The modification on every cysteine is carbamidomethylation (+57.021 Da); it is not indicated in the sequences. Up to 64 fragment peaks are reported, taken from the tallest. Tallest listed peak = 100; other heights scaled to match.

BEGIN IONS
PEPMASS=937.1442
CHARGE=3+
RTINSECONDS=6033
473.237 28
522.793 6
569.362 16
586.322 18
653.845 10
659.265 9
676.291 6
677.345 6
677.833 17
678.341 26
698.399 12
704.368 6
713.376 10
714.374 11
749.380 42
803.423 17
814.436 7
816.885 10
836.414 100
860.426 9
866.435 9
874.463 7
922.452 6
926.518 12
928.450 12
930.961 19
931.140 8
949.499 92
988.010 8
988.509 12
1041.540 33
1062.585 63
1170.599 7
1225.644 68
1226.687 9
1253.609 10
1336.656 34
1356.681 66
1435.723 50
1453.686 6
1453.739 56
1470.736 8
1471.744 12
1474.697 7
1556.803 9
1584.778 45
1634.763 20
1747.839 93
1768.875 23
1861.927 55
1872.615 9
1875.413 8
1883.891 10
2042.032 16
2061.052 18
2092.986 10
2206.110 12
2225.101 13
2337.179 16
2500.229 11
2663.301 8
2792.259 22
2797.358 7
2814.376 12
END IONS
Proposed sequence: IDKLVEDLDPDTVMYLISYIYYK
Certainty: 0.99
Mods: none
Protein match: Thyroxine-binding globulin (LOC116057271, A0A8D0AQL3)
Protein positions: 206-228
Annotated peaks: y6 at 836.414, b15 at 1747.839, y7 at 949.499, y9 at 1225.644, y10 at 1356.681, y8 at 1062.585, b13 at 1453.739, b13-18 at 1435.723, b14 at 1584.778, y5 at 749.380, b12-18 at 1336.656, b9 at 1041.540, y3 at 473.237, y14 at 1768.875, b16^2 at 930.961, b18 at 2061.052, y4 at 586.322, b12^2 at 677.833, b5 at 569.362, b20 at 2337.179, b8 at 926.518, b6 at 698.399, b19-18 at 2206.110, b21 at 2500.229, y15 at 1883.891, b11 at 1253.609, y12 at 1556.803, prec-18^3 at 931.140, b22 at 2663.301, b16-17^2 at 922.452, y8-18^2 at 522.793

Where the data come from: Proteins were cut into peptides with trypsin. The data come from timsTOF Pro.